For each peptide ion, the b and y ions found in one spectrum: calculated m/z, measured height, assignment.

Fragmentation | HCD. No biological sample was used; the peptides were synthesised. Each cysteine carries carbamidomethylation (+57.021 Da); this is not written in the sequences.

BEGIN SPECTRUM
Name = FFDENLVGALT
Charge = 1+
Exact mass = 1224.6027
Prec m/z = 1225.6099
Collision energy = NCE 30
Product m/z | Abund | ion
--- | --- | ---
295.1441 | 190 | b2+
410.1711 | 510 | b3+
539.2136 | 350 | b4+
653.2566 | 420 | b5+
766.3406 | 1000 | b6+
865.4091 | 200 | b7+
922.4305 | 90 | b8+
993.4677 | 190 | b9+
END SPECTRUM

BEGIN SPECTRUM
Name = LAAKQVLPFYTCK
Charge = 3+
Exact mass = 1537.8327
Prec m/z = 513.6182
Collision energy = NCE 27
Product m/z | Abund | ion
--- | --- | ---
147.1128 | 10 | y1+
185.1284 | 80 | b2+
306.1974 | 50 | b6++
307.1435 | 50 | y2+
362.7394 | 60 | b7++
384.2605 | 20 | b4+
408.1911 | 680 | y3+
411.2658 | 30 | b8++
464.7335 | 20 | y7++
512.3191 | 70 | b5+
571.2545 | 210 | y4+
611.3875 | 690 | b6+
677.8630 | 30 | y11++
713.3816 | 40 | y12++
718.3229 | 180 | y5+
724.4716 | 230 | b7+
815.3756 | 1000 | y6+
928.4597 | 10 | y7+
END SPECTRUM

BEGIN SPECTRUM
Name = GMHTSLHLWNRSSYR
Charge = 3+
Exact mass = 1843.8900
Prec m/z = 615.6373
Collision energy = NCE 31
Product m/z | Abund | ion
--- | --- | ---
175.1190 | 80 | y1+
189.0692 | 20 | b2+
326.1281 | 170 | b3+
338.1823 | 20 | y2+
427.1758 | 50 | b4+
439.2211 | 20 | b8++
484.7385 | 30 | y7++
514.2078 | 10 | b5+
532.2607 | 10 | b9++
541.2805 | 130 | y8++
609.8100 | 160 | y9++
666.3520 | 110 | y10++
709.8680 | 540 | y11++
760.3918 | 1000 | y12++
764.3508 | 10 | b7+
828.9213 | 230 | y13++
END SPECTRUM

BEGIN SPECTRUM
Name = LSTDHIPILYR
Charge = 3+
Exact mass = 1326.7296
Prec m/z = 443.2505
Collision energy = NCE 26
Product m/z | Abund | ion
--- | --- | ---
175.1190 | 40 | y1+
201.1234 | 80 | b2+
277.6321 | 30 | b5++
331.2052 | 270 | y5++
338.1823 | 60 | y2+
382.7005 | 10 | b7++
451.2664 | 230 | y3+
456.2767 | 60 | y7++
513.7902 | 30 | y8++
554.2569 | 380 | b5+
564.3140 | 150 | y9++
607.8300 | 520 | y10++
661.4032 | 1000 | y5+
667.3409 | 80 | b6+
764.3937 | 20 | b7+
774.4872 | 90 | y6+
877.4778 | 20 | b8+
911.5461 | 20 | y7+
END SPECTRUM

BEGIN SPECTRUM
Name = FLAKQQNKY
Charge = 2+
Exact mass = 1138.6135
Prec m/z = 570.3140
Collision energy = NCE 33
Product m/z | Abund | ion
--- | --- | ---
182.0812 | 110 | y1+
261.1598 | 690 | b2+
310.1761 | 230 | y2+
332.1969 | 100 | b3+
404.7192 | 90 | y6++
424.2191 | 70 | y3+
440.2378 | 320 | y7++
460.2918 | 30 | b4+
479.7771 | 30 | b8++
496.7798 | 260 | y8++
552.2776 | 130 | y4+
588.3504 | 130 | b5+
680.3362 | 160 | y5+
716.4090 | 160 | b6+
808.4312 | 280 | y6+
830.4519 | 140 | b7+
879.4683 | 1000 | y7+
992.5524 | 120 | y8+
END SPECTRUM

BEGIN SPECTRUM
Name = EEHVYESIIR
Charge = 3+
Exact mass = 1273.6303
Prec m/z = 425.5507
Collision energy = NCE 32
Product m/z | Abund | ion
--- | --- | ---
175.1190 | 430 | y1+
201.1472 | 30 | y3++
288.2030 | 1000 | y2+
394.1665 | 20 | b6++
396.1514 | 330 | b3+
401.2871 | 480 | y3+
488.3191 | 890 | y4+
495.2198 | 210 | b4+
617.3617 | 190 | y5+
658.2831 | 80 | b5+
780.4250 | 50 | y6+
787.3257 | 30 | b6+
874.3577 | 20 | b7+
879.4935 | 20 | y7+
END SPECTRUM